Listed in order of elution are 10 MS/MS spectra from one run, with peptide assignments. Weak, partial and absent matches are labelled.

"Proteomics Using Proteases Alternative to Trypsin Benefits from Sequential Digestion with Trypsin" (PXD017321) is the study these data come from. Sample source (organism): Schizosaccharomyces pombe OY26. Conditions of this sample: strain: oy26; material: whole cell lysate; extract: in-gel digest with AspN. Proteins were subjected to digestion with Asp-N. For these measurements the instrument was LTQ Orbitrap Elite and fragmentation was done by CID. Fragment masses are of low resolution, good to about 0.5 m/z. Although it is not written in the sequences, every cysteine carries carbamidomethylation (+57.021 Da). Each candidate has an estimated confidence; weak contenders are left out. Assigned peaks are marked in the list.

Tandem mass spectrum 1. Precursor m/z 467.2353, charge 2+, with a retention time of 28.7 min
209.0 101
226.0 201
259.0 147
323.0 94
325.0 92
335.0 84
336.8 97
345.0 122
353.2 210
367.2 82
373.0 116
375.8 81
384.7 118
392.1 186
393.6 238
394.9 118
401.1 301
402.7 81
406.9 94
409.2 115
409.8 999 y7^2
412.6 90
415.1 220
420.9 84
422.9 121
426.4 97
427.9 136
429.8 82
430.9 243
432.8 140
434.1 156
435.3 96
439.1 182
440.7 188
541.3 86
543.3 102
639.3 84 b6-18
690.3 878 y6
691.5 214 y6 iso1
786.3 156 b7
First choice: DKGRLSEE (confidence 0.80)

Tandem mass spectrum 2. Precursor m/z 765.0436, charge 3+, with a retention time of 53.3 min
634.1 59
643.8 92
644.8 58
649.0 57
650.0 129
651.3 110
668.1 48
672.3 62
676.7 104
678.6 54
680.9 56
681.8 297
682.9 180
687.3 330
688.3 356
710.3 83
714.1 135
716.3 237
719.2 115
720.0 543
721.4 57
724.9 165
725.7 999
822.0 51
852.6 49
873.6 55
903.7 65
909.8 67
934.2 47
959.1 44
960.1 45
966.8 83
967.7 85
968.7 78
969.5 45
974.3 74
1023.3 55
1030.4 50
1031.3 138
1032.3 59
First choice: no reliable match

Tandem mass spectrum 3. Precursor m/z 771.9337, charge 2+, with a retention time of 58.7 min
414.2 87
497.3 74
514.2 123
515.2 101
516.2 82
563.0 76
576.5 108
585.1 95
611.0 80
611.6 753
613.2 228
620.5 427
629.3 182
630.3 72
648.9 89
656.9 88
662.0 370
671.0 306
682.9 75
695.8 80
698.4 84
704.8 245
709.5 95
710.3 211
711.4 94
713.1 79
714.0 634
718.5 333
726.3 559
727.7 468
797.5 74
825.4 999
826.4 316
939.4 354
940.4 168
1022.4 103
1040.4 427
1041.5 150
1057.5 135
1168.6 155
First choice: unknown

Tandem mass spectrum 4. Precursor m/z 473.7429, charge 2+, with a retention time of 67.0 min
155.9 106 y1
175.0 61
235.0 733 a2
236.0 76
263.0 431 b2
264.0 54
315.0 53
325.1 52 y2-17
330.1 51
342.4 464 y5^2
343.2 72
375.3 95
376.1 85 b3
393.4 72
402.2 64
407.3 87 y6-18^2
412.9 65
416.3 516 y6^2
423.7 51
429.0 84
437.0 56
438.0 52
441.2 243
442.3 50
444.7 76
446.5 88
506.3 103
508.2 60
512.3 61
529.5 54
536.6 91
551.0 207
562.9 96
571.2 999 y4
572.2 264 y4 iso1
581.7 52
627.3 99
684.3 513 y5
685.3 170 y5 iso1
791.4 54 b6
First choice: DFITKWH (confidence 0.85)
Matched intensity: 67%
Organism: Schizosaccharomyces pombe

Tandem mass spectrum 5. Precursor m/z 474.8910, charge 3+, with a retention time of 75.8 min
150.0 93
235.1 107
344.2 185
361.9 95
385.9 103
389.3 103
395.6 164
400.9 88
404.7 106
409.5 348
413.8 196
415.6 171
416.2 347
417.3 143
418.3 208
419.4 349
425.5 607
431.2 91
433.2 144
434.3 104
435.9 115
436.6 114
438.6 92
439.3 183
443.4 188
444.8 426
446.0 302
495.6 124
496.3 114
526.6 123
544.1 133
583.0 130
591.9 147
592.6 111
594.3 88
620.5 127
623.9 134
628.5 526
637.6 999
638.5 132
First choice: no reliable match

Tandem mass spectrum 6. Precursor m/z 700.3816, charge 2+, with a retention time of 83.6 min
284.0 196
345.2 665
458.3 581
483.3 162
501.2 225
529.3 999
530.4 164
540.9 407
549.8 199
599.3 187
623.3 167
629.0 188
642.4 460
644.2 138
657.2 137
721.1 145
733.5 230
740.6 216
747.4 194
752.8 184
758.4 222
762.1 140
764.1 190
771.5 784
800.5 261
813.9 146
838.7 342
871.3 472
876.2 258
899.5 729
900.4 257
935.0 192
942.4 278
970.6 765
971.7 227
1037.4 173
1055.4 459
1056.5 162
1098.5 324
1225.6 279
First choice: unidentified

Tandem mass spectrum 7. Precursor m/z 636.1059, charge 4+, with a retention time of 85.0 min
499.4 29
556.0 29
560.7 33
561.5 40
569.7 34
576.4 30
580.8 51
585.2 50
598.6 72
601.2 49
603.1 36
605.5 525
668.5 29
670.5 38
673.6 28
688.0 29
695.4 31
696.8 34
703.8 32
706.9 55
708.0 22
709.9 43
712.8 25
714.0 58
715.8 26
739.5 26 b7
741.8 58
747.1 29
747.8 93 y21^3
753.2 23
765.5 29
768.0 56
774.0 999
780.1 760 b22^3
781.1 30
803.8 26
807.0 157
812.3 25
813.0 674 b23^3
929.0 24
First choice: DSVLARPTPAELHKLNIPVSPTVS (confidence 0.70)

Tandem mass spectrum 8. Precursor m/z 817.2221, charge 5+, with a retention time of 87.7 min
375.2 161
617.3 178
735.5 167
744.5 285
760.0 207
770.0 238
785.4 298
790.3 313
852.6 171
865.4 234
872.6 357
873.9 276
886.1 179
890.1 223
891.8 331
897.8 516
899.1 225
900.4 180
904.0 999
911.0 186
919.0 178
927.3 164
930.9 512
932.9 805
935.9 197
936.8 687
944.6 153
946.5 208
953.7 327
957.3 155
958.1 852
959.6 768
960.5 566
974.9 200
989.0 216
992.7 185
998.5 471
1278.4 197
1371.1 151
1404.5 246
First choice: not identified

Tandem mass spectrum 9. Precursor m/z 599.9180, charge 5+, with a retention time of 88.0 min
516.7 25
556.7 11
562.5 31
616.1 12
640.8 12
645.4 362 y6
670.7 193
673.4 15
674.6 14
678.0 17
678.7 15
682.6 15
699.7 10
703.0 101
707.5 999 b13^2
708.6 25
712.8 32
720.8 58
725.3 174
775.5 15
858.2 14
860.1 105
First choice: DEVLTEIPSLTESCILINHADILSSIL (confidence 0.60)

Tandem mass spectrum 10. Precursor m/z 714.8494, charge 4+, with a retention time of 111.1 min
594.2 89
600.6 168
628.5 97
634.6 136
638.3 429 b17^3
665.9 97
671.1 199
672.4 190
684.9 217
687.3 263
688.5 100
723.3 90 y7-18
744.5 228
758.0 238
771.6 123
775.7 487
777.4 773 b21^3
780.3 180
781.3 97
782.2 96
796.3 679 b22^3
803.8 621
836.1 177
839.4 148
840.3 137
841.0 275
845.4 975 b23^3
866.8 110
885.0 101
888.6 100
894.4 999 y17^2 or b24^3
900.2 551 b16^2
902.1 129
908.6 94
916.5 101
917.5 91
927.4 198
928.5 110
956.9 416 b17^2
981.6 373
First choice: DTEKAHQIFAHTAFSNLFGNVGFFTG (confidence 0.85)
Matched intensity: 46%
Organism: Schizosaccharomyces pombe